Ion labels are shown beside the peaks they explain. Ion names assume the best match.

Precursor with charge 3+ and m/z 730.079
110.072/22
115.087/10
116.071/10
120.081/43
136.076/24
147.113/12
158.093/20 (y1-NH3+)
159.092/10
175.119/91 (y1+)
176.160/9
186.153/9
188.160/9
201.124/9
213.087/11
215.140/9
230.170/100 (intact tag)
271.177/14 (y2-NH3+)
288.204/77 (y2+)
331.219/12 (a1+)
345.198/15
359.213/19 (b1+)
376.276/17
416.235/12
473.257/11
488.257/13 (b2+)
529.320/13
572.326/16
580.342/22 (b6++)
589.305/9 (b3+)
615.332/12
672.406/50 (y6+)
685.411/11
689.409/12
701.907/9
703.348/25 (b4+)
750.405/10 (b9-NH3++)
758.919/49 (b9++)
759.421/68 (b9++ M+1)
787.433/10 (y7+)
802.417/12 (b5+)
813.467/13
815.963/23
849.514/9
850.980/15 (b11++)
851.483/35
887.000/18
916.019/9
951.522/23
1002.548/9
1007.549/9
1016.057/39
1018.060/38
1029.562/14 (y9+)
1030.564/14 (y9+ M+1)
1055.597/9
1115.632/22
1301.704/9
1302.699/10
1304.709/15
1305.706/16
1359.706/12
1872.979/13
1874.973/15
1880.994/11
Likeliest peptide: (tmt)-EETNVK(tmt)LEDLAAEIR (confidence 99%)
Modifications: a TMT 6/10/11-plex tag on the N-terminus and a TMT 6/10/11-plex tag on K6
Calculated monoisotopic mass: 2187.2153 Da
Bonds covered: 11 of 14
Source protein: histidine--tRNA ligase (HisRS, Q8IQX8)
Taxon: Drosophila melanogaster
Precursor neutral mass: 2187.215 Da

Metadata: The sample material stems from Drosophila melanogaster. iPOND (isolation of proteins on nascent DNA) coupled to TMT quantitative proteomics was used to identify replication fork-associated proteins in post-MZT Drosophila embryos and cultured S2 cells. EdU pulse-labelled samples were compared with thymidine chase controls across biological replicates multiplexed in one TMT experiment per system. Protease used: trypsin. Precursors were fragmented using HCD.